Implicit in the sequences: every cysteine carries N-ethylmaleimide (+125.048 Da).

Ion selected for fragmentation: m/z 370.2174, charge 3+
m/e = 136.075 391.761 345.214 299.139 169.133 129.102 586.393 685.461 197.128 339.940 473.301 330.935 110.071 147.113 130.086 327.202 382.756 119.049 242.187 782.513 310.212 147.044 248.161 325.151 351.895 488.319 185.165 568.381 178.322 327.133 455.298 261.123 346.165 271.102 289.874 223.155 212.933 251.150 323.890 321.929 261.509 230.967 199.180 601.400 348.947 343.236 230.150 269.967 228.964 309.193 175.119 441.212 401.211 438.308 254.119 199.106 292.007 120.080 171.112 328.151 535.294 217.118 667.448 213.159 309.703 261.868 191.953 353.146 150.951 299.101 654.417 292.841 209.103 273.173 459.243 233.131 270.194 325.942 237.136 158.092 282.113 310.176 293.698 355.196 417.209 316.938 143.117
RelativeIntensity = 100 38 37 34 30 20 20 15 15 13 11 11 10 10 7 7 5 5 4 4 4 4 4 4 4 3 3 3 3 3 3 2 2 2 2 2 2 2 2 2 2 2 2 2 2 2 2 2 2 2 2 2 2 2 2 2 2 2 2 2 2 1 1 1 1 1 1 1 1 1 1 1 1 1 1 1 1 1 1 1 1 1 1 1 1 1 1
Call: YYPVLKPTK (confidence 99%)
Elemental formula: C55H85N11O13
Error: -2.2 ppm
Matched intensity: 73%
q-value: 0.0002
Stretches of unproven order: L5-K6
Assignments:
y1-H2O: 129.102
y1-NH3: 130.086
immonium Y: 136.075
y1: 147.113
internal-PV-CO: 169.133
internal-PT-CO: 171.112
internal-VL-CO: 185.165
internal-PV: 197.128
internal-PT: 199.106
internal-VL: 213.159
y2-H2O: 230.150
internal-YP-CO: 233.131
internal-LK: 242.187
y2: 248.161
internal-YP: 261.123
y7^3+: 261.509
y5^2+: 293.698
a2: 299.139
internal-PVL: 310.212
b2: 327.133
y3-H2O: 327.202
y6^2+: 343.236
y3: 345.214
y7-H2O^2+: 382.756
y7^2+: 391.761
internal-PVLK: 438.308
y4-H2O: 455.298
y5-H2O: 568.381
y5: 586.393
y6-H2O: 667.448
y6: 685.461
y7: 782.513

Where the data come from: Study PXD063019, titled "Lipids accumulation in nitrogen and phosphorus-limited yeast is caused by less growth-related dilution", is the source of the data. Species in the dataset: Yarrowia lipolytica and Rhodotorula toruloides. Recorded for this sample: strain: IFO0880; material: cells; method: label-free data-dependent acquisition, Orbitrap Fusion Lumos. Digestion enzyme: trypsin. Peptides were fragmented with HCD.